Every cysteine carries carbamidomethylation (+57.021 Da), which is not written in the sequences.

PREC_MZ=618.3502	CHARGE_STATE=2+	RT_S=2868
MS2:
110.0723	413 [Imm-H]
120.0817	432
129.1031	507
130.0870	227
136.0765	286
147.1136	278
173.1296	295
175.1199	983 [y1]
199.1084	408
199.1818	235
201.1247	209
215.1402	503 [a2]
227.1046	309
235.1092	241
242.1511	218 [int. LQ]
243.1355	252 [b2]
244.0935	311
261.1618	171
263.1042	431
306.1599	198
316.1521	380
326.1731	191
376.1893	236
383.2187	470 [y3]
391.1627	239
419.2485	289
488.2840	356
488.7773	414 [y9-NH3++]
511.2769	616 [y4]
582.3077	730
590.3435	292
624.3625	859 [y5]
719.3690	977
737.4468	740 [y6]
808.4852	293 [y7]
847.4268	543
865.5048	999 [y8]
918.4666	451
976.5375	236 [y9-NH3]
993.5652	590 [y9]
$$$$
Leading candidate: IEQGALLQAHR - 0.99
Modified residues: none
Theoretical neutral mass: 1234.6782 Da
Error: +6.2 ppm
Backbone bonds with an ion: 8 of 10
From protein: Exocyst complex component 3 (EXOC3, O60645)
Residues: 133-143
Taxon: Homo sapiens
Precursor neutral mass: 1234.686 Da
Residues whose order the peaks leave open: I1-E2, A9-H10

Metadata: Organism: Homo sapiens. Method used for fragmentation: HCD.